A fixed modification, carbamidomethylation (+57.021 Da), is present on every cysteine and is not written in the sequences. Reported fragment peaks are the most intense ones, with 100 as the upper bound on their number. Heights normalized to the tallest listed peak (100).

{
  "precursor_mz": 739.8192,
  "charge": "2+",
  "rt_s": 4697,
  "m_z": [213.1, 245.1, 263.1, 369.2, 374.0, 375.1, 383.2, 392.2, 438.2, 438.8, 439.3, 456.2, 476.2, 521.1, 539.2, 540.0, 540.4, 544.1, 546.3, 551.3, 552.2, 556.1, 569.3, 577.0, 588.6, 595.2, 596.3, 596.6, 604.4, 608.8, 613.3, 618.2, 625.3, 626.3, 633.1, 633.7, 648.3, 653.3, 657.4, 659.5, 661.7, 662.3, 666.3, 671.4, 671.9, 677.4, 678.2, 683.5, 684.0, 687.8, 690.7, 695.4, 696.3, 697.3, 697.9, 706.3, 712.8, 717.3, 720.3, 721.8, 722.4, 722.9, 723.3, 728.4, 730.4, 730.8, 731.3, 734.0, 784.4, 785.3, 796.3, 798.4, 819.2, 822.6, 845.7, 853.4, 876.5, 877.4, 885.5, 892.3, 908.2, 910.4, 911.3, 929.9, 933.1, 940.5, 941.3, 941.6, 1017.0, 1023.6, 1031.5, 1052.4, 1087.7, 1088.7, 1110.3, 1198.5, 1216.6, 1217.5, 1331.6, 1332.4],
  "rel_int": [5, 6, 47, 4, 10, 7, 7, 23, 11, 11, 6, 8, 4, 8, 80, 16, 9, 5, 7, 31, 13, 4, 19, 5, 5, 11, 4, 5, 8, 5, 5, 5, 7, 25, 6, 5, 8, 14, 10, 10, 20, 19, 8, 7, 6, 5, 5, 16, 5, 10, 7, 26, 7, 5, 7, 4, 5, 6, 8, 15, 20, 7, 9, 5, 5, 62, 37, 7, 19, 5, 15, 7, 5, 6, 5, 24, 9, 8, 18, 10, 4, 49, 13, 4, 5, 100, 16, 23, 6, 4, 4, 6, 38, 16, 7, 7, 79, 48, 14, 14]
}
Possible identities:
#1 (+27.99)-QPDSLGGTRFEDE, 0.90
Chemical formula: C61H91N17O26
Calculated mass: 1477.6321 Da
Precursor mass error: -5.6 ppm
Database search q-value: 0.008
Species: Prymnesium parvum
Stretches of unproven order: Q1-D3
Assigned peaks: y2-H2O (245.1) | y2 (263.1) | b3 (369.2) | y3 (392.2) | b4-H2O (438.2) | b4 (456.2) | y4 (539.2) | y4 M+1 (540.0) | b5-H2O (551.3) | b5 (569.3) | b6 (626.3) | b7-NH3 (666.3) | y5-H2O (677.4) | b7 (683.5) | y5 (695.4) | y5 M+1 (696.3) | p-H2O 2+ (730.8) | b8 (784.4) | b8 M+1 (785.3) | y6 (796.3) | y7 (853.4) | y8 (910.4) | y8 M+1 (911.3) | b9 (940.5) | y9 (1023.6) | b10 (1087.7) | b10 M+1 (1088.7) | b11 (1216.6) | b11 M+1 (1217.5) | b12 (1331.6) | b12 M+1 (1332.4)

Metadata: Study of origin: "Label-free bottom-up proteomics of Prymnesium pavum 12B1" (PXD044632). The sample analysed here came from Prymnesium parvum. Experimental condition: strain: 12B1; material: lyophilized cell pellet; extract: tryptic peptides (urea/SDS lysate). Protease: trypsin. MS2 spectra: CID, acquired on Orbitrap Fusion. Expect fragment mass errors of up to 0.5 m/z.